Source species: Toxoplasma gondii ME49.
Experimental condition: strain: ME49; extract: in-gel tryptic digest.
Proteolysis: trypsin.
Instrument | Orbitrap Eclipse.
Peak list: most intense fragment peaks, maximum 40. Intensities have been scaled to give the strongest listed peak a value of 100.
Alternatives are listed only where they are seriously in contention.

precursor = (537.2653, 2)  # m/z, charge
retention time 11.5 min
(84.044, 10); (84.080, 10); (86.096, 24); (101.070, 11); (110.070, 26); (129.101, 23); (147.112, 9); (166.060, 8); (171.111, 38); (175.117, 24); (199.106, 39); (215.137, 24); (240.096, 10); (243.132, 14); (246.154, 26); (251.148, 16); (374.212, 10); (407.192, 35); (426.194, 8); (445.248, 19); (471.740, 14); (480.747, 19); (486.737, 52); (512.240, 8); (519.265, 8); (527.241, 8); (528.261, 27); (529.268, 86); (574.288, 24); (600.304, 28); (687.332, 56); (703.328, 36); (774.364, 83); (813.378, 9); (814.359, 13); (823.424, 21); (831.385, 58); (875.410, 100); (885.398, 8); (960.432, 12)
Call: TPTSSAPGEAR (prob. 0.99)
Mods: none
Formula: C43H72N14O18
Monoisotopic mass: 1072.5149 Da
Precursor mass error: +1.1 ppm
Explained intensity: 53%
Backbone bonds with an ion: 8 of 10
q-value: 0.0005
Neutral mass: 1072.516 Da
Residues the ladder does not order: P7-E9
Peak annotations: 175.117 [y1] | 246.154 [y2] | 529.268 [y5] | 600.304 [y6] | 687.332 [y7] | 774.364 [y8] | 875.410 [y9] | 486.737 [y10^2] | 199.106 [b2] | 512.240 [y5-17] | 527.241 [b6-18] | 171.111 [a2] | 84.044 [immonium E-18]